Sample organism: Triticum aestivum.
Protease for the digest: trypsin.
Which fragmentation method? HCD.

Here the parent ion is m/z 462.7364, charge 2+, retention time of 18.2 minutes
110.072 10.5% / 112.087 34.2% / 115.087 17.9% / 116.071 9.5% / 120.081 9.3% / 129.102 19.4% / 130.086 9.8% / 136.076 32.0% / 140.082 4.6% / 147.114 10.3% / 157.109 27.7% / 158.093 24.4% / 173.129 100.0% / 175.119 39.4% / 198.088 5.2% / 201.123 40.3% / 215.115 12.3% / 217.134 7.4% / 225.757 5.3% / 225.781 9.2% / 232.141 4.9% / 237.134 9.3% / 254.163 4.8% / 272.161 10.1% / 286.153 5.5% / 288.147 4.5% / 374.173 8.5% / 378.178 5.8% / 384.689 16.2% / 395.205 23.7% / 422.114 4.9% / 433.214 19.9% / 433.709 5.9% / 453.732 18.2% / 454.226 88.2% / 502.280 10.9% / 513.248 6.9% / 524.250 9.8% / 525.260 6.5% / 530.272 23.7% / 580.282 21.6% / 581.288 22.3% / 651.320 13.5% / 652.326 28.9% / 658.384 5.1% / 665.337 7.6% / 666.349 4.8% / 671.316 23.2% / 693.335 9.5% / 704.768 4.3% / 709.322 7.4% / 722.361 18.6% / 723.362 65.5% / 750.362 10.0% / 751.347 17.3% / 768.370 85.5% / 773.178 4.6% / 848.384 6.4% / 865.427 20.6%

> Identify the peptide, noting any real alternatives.
RPFEYGR (0.99)

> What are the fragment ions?
- y_1+, 175.119
- y_2+, 232.141
- y_3+, 395.205
- y_4+, 524.250
- y_5+, 671.316
- y_6+, 768.370
- y_6++, 384.689
- b_2+, 254.163
- b_4+, 530.272
- b_5+, 693.335
- b_6+, 750.362
- y_1-H2O+, 157.109
- y_1-NH3+, 158.093
- y_2-NH3+, 215.115
- y_3-NH3+, 378.178
- y_6-NH3+, 751.347
- b_2-NH3+, 237.134
- b_4-NH3+, 513.248
- a_4+, 502.280
- a_5+, 665.337
- a_6+, 722.361
- prec-H2O++, 453.732
- prec-NH3++, 454.226
- int(PFE), 374.173
- R-NH3 immonium, 112.087
- F immonium, 120.081
- Y immonium, 136.076